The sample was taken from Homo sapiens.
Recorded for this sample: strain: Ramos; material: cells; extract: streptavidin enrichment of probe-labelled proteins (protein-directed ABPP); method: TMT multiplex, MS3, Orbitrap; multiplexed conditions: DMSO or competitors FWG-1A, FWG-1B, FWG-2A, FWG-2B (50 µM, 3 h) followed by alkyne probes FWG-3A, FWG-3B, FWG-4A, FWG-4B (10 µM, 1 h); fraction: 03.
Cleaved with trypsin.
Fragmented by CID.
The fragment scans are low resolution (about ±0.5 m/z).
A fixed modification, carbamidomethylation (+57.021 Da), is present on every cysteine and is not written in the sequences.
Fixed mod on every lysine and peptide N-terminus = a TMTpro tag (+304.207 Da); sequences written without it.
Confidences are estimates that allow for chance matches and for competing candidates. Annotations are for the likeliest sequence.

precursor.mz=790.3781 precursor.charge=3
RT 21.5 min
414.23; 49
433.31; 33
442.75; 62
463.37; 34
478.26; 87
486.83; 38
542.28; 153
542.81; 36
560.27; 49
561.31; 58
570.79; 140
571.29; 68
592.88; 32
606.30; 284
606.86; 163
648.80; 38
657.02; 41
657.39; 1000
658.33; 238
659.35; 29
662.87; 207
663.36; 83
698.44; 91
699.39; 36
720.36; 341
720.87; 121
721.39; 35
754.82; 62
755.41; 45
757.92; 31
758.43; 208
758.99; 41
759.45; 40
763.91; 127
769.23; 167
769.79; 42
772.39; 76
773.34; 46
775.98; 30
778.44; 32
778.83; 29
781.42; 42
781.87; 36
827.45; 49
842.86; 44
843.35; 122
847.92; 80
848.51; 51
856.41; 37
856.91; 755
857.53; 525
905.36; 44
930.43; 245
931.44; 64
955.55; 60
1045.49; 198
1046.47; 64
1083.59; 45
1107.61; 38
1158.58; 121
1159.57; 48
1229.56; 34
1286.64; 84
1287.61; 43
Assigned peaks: y3+ 463.37, y4+ 560.27, y5+ 657.39, y7+ 843.35, y8+ 930.43, y9+ 1045.49, y10+ 1158.58, y11+ 1229.56, y12+ 1286.64, b1+ 433.31, b2+ 561.31, b3+ 698.44, b4+ 827.45, b4++ 414.23, b5++ 442.75, b6+ 955.55, b6++ 478.26, b7+ 1083.59, b10++ 662.87, b11++ 720.36, b12++ 763.91, b14++ 856.91, y4-H2O+ or b7++ 542.28, b8++ or y10-H2O++ 570.79, b9++ or y11-H2O++ 606.30, y5+ isotope 658.33, b3+ isotope 699.39, y8+ isotope 931.44, y9+ isotope 1046.47, y10+ isotope 1159.57, y12+ isotope 1287.61
Peptide call: QQHEGAQGALDSGEPPQCR [very high]
Modifications: only the fixed ones
Chemical formula: C90[13C]7H154N30[15N]2O35S
Mass error: -1.1 ppm
Matched intensity: 67%
Protein: Lymphocyte-specific protein 1 (LSP1, P33241)
Protein positions: 92-110